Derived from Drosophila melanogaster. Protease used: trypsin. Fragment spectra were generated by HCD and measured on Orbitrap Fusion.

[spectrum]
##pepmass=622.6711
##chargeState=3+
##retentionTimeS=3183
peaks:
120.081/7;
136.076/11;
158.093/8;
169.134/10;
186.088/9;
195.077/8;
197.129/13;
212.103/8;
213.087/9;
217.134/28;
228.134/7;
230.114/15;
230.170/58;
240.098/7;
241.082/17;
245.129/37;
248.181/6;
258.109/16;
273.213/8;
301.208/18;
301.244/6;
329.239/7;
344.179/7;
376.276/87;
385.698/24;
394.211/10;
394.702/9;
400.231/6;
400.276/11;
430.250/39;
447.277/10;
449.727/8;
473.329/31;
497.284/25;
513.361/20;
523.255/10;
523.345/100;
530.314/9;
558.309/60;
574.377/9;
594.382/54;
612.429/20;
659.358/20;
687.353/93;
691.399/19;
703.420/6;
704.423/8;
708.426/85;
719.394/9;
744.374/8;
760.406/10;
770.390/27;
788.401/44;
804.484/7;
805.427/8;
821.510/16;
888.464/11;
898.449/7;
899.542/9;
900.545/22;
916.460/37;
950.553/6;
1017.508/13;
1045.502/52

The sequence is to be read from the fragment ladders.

In neutral form, the 3+ precursor at m/z 622.6711 has a mass of 1864.991 Da.

In the y series, reading runs from the C-terminus and begins at water plus a proton (19.018):
y1 376.276: +357.258 = K(+229.16)
y2 523.345: +147.069 = F
y3 594.382: +71.037 = A
y4 708.426: +114.044 = N
y5 821.510: +113.084 = L/I
y6 950.553: +129.043 = E
End of the y ladder to MH+: 915.45 = a gap (residues unknown)

b ions, from the N-terminus, starting at a proton (1.007):
b1 301.208: +300.201 = A with the terminal +229.16
b2 430.250: +129.042 = E
b3 558.309: +128.059 = Q
b4 687.353: +129.044 = E
b5 788.401: +101.048 = T
b6 916.460: +128.059 = Q
b7 1045.502: +129.042 = E

The spectrum is assigned to [TMT6plex]-AEQETQEINAFK[TMT6plex], calculated mass 1864.994 Da. Telling L from I takes more than these masses.

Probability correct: 99%
Explained peaks: imm(F) 120.081; int. NA-28 158.093; int. NA 186.088; int. TQ-18 212.103; int. IN 228.134; int. TQ 230.114; intact tag 230.170; int. EQ-18 240.098; int. EQ 258.109; a1 273.213; b1 301.208; y1 376.276; b2 430.250; y2 523.345; a3 530.314; b3 558.309; y3 594.382; a4 659.358; b4 687.353; y4-17 691.399; y4 708.426; a5 760.406; b5-18 770.390; b5 788.401; y5-17 804.484; y5 821.510; a6 888.464; b6-18 898.449; b6 916.460; y6 950.553; a7 1017.508; b7 1045.502